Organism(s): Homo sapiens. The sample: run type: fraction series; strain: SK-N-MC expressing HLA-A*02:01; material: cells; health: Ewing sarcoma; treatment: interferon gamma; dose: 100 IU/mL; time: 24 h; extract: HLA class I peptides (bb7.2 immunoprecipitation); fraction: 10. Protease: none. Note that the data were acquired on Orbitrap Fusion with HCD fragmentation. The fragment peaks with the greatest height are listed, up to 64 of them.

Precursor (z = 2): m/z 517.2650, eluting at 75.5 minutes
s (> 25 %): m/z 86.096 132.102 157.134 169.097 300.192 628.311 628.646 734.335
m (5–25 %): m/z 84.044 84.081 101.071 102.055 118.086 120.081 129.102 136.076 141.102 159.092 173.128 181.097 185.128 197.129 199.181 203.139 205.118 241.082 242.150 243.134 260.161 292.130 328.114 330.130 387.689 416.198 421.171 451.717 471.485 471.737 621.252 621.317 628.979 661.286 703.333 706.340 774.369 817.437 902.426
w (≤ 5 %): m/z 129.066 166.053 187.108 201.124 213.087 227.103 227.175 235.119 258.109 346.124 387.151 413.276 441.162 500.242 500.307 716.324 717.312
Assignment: YQEEAIPAL
Posterior probability: 0.99
Alternative assignments: -
PTMs: none
Precursor mass error: +2.6 ppm
Share of listed intensity explained: 47%
From protein: Phosphatidylinositol N-acetylglucosaminyltransferase subunit P (PIGP, P57054)
Location: 127-135
Precursor neutral mass: 1032.515 Da
Order not fixed by the main ion series: Y1-Q2, E4-A5
Interpreted peaks: 84.044 = immonium E-H2O; 86.096 = immonium L/I; 101.071 = immonium Q; 102.055 = immonium E; 132.102 = y1; 136.076 = immonium Y; 185.128 = y2-H2O; 203.139 = y2; 292.130 = b2; 300.192 = y3; 330.130 = internal EEA; 387.151 = internal QEE; 413.276 = y4; 421.171 = b3; 621.252 = b5; 706.340 = a6; 716.324 = b6-H2O; 717.312 = b6-NH3; 734.335 = b6; 902.426 = b8